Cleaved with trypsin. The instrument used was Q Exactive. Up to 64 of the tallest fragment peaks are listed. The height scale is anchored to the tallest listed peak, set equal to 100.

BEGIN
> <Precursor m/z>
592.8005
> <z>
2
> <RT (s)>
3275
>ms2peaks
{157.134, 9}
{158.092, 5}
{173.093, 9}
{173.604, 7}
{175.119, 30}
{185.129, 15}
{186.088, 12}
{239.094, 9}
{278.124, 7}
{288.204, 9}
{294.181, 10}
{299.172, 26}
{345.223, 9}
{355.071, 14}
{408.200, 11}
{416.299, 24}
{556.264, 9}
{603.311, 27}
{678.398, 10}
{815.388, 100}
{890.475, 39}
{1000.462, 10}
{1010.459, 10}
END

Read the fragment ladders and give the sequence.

For precursor m/z 592.8005 and charge 2+: neutral mass 1183.586 Da.

y series, C-terminal residue first, counted from water plus a proton (19.018):
y1 175.119: +156.101 = R
y2 288.204: +113.085 = L/I
y3 345.223: +57.019 = G
y5 603.311: +258.088 = maybe E + E
y7 815.388: +212.077 = a mass that would fit D + P
y9 1000.462: +185.074 = a mass that would fit A + N, or G + Q
From: last y ion; to: whole peptide (MH+); difference: 184.13 = a mass that would fit A + L/I

Series: b; read from: N-terminus; start: a proton (1.007):
b2 185.129: +184.122 = a mass that would fit A + L/I
b3 299.172: +114.043 = N

Given the precursor mass, the b ion at 299.172 and the y ion at 815.388 break bonds that are 71.04 apart: A

Combined: [gap 184.122]NA[gap 212.077][gap 258.088]GLR. These steps give only the mass of each gap. L is written for L/I.

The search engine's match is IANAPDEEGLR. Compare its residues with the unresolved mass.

- IA: calculated 184.121, observed 184.122
- PD: calculated 212.080, observed 212.077
- EE: calculated 258.085, observed 258.088
Whole peptide: calculated 1183.583 Da, measured 1183.586.

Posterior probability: 0.99
Peaks accounted for: 175.119 is y1; 288.204 is y2; 345.223 is y3; 603.311 is y5; 815.388 is y7; 408.200 is y7++; 1000.462 is y9; 185.129 is b2; 299.172 is b3; 158.092 is y1-NH3; 157.134 is a2; 186.088 is internal AN